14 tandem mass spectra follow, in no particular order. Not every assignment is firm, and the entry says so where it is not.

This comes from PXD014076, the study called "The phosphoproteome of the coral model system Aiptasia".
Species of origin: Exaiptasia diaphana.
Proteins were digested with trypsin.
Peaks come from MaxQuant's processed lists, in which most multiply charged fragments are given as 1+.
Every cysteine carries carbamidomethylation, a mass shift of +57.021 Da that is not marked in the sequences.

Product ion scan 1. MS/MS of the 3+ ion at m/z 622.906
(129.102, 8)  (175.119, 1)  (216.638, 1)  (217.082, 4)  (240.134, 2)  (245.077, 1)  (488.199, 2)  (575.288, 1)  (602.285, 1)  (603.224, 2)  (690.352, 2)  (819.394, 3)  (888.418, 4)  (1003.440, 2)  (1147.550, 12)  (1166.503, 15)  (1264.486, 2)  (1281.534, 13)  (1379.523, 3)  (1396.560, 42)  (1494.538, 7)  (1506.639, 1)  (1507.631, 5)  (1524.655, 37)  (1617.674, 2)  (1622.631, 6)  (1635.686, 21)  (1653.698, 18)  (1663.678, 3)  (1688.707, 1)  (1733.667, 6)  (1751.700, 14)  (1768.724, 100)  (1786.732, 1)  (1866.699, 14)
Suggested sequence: DEKDDYDS[Phospho]EEETRR, medium / DEKDDY[Phospho]DSEEETRR, very low
Ions assigned (best match): 175.119 [y(1)], 216.638 [y(3)^2+], 217.082 [a(2)], 245.077 [b(2)], 488.199 [b(4)], 603.224 [b(5)], 690.352 [y(5)], 819.394 [y(6)], 888.418 [y(7)-H3PO4], 1003.440 [y(8)-H3PO4], 1166.503 [y(9)-H3PO4], 1264.486 [y(9)], 1281.534 [y(10)-H3PO4], 1379.523 [y(10)], 1396.560 [y(11)-H3PO4], 1494.538 [y(11)], 1524.655 [y(12)-H3PO4], 1622.631 [y(12)], 1653.698 [y(13)-H3PO4], 1733.667 [y(13)-H2O], 1866.699 [precursor]

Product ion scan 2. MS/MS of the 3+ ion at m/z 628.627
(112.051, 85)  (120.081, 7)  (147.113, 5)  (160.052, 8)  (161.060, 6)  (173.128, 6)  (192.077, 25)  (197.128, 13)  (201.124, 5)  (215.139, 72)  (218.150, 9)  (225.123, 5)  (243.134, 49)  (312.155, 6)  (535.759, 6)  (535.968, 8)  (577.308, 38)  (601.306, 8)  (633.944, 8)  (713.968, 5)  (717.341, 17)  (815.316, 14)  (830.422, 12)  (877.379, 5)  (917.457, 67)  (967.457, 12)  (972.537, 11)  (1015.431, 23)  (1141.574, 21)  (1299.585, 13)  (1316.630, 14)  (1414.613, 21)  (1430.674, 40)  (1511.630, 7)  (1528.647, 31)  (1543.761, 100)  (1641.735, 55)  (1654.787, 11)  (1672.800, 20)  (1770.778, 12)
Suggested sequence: LELNDNDGRLS[Phospho]PGFTR, fairly high
Mods: phosphorylation on S11
Ions assigned: 120.081 [Imm-F], 215.139 [a(2)], 225.123 [b(2)-H2O], 243.134 [b(2)], 535.759 [y(9)^2+], 577.308 [y(5)], 601.306 [y(11)-H3PO4^2+], 877.379 [y(15)-NH3^2+], 972.537 [y(9)-H3PO4], 1299.585 [y(11)], 1316.630 [y(12)-H3PO4], 1414.613 [y(12)], 1430.674 [y(13)-H3PO4], 1511.630 [y(13)-NH3], 1528.647 [y(13)], 1543.761 [y(14)-H3PO4], 1641.735 [y(14)], 1672.800 [y(15)-H3PO4], 1770.778 [y(15)]

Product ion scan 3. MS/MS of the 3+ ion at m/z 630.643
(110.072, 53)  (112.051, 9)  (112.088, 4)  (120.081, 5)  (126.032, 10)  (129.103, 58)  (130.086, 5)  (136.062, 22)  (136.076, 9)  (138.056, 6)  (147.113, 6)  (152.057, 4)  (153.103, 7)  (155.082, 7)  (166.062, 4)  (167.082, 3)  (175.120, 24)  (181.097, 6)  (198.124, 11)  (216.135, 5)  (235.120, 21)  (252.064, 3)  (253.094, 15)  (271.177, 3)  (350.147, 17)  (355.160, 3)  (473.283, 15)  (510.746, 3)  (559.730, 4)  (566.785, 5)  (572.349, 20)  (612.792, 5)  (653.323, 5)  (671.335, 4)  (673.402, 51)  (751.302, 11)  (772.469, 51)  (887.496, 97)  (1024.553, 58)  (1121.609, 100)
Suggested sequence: KSS[Phospho]ADVTPHDVTVNAIR, medium / KS[Phospho]SADVTPHDVTVNAIR, very low / KSSADVT[Phospho]PHDVTVNAIR, very low
Ions assigned (best match): 110.072 [Imm-H], 112.088 [Imm-R-NH3], 175.120 [y(1)], 198.124 [b(2)-H2O], 216.135 [b(2)], 235.120 [int. PH], 253.094 [int. HD], 271.177 [y(2)-NH3], 350.147 [int. PHD], 473.283 [y(4)], 510.746 [b(10)-H3PO4^2+], 559.730 [b(10)^2+], 572.349 [y(5)], 671.335 [b(7)-H3PO4], 673.402 [y(6)], 751.302 [b(7)-H2O], 772.469 [y(7)], 887.496 [y(8)], 1024.553 [y(9)], 1121.609 [y(10)]

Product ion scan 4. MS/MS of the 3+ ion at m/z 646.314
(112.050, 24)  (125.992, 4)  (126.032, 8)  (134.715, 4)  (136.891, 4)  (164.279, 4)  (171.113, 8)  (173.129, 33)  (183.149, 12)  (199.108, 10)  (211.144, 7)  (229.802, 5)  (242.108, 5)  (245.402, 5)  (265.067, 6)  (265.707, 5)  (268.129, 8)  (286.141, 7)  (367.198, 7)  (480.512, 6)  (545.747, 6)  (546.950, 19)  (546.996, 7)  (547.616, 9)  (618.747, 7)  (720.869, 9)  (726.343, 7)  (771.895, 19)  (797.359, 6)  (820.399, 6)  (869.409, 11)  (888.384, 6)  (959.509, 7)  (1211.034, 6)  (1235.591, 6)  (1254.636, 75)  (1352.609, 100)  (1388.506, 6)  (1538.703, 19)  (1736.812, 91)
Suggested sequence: SLPTSVPES[Phospho]PAHLQHTR, fairly high
Mods: phosphorylation on S9
Ions assigned: 171.113 [int. PT-CO], 173.129 [a(2)], 183.149 [int. LP-CO], 199.108 [int. PT], 211.144 [int. LP], 268.129 [int. PTS-H2O], 286.141 [int. PTS], 720.869 [y(13)-H3PO4^2+], 726.343 [y(12)^2+], 959.509 [y(8)], 1254.636 [y(11)-H3PO4], 1352.609 [y(11)], 1538.703 [y(13)], 1736.812 [y(15)]

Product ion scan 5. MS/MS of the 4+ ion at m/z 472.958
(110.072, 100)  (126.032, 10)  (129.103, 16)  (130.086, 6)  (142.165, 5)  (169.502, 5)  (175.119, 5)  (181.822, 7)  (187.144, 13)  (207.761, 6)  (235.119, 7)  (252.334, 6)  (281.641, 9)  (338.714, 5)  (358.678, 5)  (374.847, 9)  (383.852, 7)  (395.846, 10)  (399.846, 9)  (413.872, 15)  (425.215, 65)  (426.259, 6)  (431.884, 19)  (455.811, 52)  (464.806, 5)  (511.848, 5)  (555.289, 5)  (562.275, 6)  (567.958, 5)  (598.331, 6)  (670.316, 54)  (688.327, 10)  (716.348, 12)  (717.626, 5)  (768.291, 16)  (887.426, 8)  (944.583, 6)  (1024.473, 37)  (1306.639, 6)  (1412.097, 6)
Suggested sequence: S[Phospho]RTLDDPHGNPGHYSR, fairly high / SRT[Phospho]LDDPHGNPGHYSR, very low
Mods: phosphorylation on S1
Ions assigned (best match): 110.072 [Imm-H], 175.119 [y(1)], 235.119 [int. PH], 281.641 [y(4)^2+], 358.678 [y(6)^2+], 425.215 [y(3)], 555.289 [b(5)-H3PO4], 562.275 [y(4)], 670.316 [b(6)-H3PO4], 716.348 [y(6)], 768.291 [b(6)], 1024.473 [y(9)]

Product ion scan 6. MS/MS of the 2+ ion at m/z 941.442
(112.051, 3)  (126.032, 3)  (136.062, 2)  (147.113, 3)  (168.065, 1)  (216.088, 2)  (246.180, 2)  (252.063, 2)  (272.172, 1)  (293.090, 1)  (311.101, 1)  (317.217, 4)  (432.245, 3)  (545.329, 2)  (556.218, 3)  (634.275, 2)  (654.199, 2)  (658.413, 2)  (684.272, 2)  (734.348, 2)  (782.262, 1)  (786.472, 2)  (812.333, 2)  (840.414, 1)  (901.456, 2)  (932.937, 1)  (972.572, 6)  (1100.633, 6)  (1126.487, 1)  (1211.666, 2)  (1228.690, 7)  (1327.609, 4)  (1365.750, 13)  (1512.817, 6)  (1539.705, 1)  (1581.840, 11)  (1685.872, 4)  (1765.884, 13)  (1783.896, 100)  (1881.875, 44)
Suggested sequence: SDS[Phospho]FHQQSVQLLDAVK, low / S[Phospho]DSFHQQSVQLLDAVK, low
Ions assigned (best match): 147.113 [y(1)], 246.180 [y(2)], 317.217 [y(3)], 432.245 [y(4)], 545.329 [y(5)], 556.218 [b(5)-H3PO4], 658.413 [y(6)], 684.272 [b(6)-H3PO4], 734.348 [b(13)-H3PO4^2+], 786.472 [y(7)], 812.333 [b(7)-H3PO4], 840.414 [y(14)^2+], 932.937 [precursor-NH3^2+], 972.572 [y(9)], 1100.633 [y(10)], 1126.487 [b(10)-H3PO4], 1211.666 [y(11)-NH3], 1228.690 [y(11)], 1365.750 [y(12)], 1512.817 [y(13)], 1581.840 [y(14)-H3PO4], 1881.875 [precursor]

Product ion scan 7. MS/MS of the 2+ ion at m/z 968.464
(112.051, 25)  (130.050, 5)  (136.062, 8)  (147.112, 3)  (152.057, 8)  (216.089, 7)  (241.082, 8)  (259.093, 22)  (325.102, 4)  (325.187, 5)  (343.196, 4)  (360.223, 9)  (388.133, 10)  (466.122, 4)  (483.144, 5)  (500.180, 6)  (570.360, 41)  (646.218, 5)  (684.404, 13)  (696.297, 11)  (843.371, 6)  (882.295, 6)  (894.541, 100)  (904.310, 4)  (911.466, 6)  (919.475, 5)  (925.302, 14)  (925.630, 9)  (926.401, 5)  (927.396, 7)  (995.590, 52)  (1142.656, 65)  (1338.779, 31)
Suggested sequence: SNNDS[Phospho]PVFTPINPINVK, medium / S[Phospho]NNDSPVFTPINPINVK, very low
Ions assigned (best match): 147.112 [y(1)], 325.187 [int. PIN], 343.196 [y(3)-NH3], 360.223 [y(3)], 570.360 [y(5)], 684.404 [y(6)], 696.297 [b(7)-H3PO4], 894.541 [y(8)], 919.475 [precursor-H3PO4^2+], 995.590 [y(9)], 1142.656 [y(10)], 1338.779 [y(12)]

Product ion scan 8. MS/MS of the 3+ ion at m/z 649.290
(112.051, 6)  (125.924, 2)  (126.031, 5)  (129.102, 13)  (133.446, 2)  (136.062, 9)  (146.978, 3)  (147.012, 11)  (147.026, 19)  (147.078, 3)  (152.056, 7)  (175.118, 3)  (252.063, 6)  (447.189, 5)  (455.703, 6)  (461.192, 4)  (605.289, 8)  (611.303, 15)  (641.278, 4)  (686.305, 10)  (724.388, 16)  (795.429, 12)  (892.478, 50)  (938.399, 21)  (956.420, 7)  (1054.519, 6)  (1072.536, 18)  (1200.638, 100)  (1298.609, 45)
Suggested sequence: ERDVEGS[Phospho]SNPAITEAYK, low / ERDVEGSS[Phospho]NPAITEAYK, low
Ions assigned (best match): 129.102 [y(1)-H2O], 147.078 [y(2)-NH3^2+], 611.303 [y(5)], 686.305 [b(6)], 724.388 [y(6)], 795.429 [y(7)], 892.478 [y(8)]

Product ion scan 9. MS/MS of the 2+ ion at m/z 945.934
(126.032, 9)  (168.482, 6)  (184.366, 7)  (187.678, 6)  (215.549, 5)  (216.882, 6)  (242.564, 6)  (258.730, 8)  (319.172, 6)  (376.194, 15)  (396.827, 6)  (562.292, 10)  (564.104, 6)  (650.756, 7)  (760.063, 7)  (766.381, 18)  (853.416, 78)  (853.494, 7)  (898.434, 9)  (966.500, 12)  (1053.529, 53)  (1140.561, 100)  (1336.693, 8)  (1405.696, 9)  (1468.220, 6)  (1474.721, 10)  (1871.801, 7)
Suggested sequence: ATAGSS[Phospho]PVSSLSGFSVGSGR, fairly high / ATAGS[Phospho]SPVSSLSGFSVGSGR, very low
Mods: phosphorylation on S6
Ions assigned (best match): 319.172 [y(3)], 376.194 [y(4)], 562.292 [y(6)], 766.381 [y(8)], 853.416 [y(9)], 966.500 [y(10)], 1053.529 [y(11)], 1140.561 [y(12)], 1336.693 [y(14)], 1405.696 [y(15)-H3PO4], 1474.721 [b(17)-H3PO4]

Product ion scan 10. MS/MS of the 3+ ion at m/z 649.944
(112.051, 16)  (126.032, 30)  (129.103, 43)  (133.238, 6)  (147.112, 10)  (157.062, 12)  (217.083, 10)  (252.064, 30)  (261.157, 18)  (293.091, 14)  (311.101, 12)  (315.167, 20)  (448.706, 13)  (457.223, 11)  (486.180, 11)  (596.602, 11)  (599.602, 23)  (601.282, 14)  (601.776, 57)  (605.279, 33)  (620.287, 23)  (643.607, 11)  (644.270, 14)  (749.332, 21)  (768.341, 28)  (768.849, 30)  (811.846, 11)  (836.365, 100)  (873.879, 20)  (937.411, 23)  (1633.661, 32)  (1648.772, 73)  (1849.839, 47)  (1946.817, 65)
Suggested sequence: SNLGKQDS[Phospho]TTSEEETNK, fairly high / SNLGKQDST[Phospho]TSEEETNK, very low
Mods: phosphorylation on S8
Ions assigned (best match): 129.103 [y(1)-H2O], 147.112 [y(1)], 217.083 [int. SE], 261.157 [y(2)], 315.167 [b(3)], 457.223 [b(9)-H3PO4^2+], 620.287 [y(5)], 644.270 [precursor-NH3^3+], 749.332 [y(6)], 768.341 [y(14)-H3PO4^2+], 768.849 [y(14)-H3PO4^2+ M+1], 836.365 [y(7)], 873.879 [y(15)^2+], 937.411 [y(8)], 1633.661 [y(14)], 1648.772 [y(15)-H3PO4]

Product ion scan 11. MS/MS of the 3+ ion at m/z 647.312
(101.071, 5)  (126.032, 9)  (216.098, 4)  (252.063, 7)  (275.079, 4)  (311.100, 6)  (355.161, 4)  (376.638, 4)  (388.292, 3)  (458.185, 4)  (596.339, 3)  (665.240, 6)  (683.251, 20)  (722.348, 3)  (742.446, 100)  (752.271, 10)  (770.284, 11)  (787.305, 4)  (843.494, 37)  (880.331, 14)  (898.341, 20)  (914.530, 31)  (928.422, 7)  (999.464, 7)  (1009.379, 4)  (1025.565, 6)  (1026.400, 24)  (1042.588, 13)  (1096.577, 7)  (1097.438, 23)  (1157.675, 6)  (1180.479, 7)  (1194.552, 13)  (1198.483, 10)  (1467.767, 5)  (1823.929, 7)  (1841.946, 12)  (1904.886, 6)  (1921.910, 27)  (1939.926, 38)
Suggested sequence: RGSS[Phospho]SQSQQATPAADLKK, low / RGS[Phospho]SSQSQQATPAADLKK, low / RGSSS[Phospho]QSQQATPAADLKK, very low
Ions assigned (best match): 101.071 [Imm-Q], 216.098 [int. SQ], 355.161 [int. PAAD], 376.638 [b(7)-H2O^2+], 388.292 [y(3)], 596.339 [int. PAADLK], 665.240 [b(6)-H2O], 683.251 [b(6)], 742.446 [y(7)], 752.271 [b(7)-H2O], 770.284 [b(7)], 843.494 [y(8)], 880.331 [b(8)-H2O], 898.341 [b(8)], 914.530 [y(9)], 928.422 [b(9)-H3PO4], 999.464 [b(10)-H3PO4], 1009.379 [b(9)-NH3], 1025.565 [y(10)-NH3], 1026.400 [b(9)], 1042.588 [y(10)], 1097.438 [b(10)], 1180.479 [b(11)-H2O], 1198.483 [b(11)], 1939.926 [precursor]

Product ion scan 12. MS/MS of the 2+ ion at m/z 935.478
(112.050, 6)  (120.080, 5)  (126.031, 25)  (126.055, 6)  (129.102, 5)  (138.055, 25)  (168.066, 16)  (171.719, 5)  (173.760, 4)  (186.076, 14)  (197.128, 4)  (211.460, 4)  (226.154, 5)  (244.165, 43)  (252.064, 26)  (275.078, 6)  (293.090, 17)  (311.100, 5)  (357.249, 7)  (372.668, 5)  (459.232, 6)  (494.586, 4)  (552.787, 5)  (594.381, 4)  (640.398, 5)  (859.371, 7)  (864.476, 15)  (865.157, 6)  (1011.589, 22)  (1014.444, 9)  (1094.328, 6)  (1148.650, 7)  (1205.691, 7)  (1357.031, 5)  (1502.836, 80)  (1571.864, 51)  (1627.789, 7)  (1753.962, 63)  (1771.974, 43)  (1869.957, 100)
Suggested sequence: VTS[Phospho]PSGLHPAPEFILPK, medium / VT[Phospho]SPSGLHPAPEFILPK, very low
Ions assigned (best match): 120.080 [Imm-F], 129.102 [y(1)-H2O], 226.154 [y(2)-H2O], 244.165 [y(2)], 357.249 [y(3)], 859.371 [b(8)], 1011.589 [y(9)], 1148.650 [y(10)], 1502.836 [y(14)], 1571.864 [y(15)-H3PO4], 1869.957 [precursor]

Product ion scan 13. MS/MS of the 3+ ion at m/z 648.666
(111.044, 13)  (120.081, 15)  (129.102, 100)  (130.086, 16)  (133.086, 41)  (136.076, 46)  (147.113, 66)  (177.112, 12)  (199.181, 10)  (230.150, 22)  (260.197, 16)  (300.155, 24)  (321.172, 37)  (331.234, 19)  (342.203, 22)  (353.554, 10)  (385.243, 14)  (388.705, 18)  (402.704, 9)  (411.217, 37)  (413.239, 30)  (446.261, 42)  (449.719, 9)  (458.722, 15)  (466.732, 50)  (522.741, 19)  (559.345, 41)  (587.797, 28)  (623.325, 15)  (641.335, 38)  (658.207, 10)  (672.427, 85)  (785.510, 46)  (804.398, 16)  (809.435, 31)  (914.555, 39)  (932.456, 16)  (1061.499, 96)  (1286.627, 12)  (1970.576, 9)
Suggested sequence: TKS[Phospho]RADYQEILLDAIK, fairly high / T[Phospho]KSRADYQEILLDAIK, very low
Mods: phosphorylation on S3
Ions assigned (best match): 129.102 [y(1)-H2O], 130.086 [y(1)-NH3], 136.076 [Imm-Y], 147.113 [y(1)], 230.150 [b(2)], 260.197 [y(2)], 300.155 [int. LDA], 321.172 [b(6)-H3PO4^2+], 331.234 [y(3)], 342.203 [int. LLD], 402.704 [b(7)-H3PO4^2+], 413.239 [int. LLDA], 446.261 [y(4)], 466.732 [b(8)-H3PO4^2+], 559.345 [y(5)], 587.797 [b(10)-H3PO4^2+], 641.335 [b(6)-H3PO4], 672.427 [y(6)], 785.510 [y(7)], 804.398 [b(7)-H3PO4], 914.555 [y(8)], 932.456 [b(8)-H3PO4], 1061.499 [b(9)-H3PO4]

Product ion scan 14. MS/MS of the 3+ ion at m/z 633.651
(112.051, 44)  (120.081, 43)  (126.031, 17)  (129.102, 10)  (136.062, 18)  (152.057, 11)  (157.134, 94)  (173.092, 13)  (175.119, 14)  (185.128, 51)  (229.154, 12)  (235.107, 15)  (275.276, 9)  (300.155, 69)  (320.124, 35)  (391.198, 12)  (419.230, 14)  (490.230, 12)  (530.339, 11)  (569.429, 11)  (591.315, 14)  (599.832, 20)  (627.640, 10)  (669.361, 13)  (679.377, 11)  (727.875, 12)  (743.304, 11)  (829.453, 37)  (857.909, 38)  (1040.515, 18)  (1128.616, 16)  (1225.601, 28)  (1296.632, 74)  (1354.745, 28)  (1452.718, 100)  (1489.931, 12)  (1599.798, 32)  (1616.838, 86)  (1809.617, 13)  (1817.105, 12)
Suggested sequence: LADFGVAGQLTDT[Phospho]LNKR, medium / LADFGVAGQLT[Phospho]DTLNKR, very low
Ions assigned (best match): 120.081 [Imm-F], 157.134 [a(2)], 175.119 [y(1)], 185.128 [b(2)], 300.155 [b(3)], 320.124 [int. DFG], 530.339 [y(4)], 599.832 [y(11)-H3PO4^2+], 627.640 [precursor-H2O^3+], 829.453 [y(7)-H3PO4], 857.909 [y(15)^2+], 1040.515 [y(8)], 1225.601 [y(10)], 1296.632 [y(11)], 1354.745 [y(13)-H3PO4], 1452.718 [y(13)], 1599.798 [y(14)], 1616.838 [y(15)-H3PO4]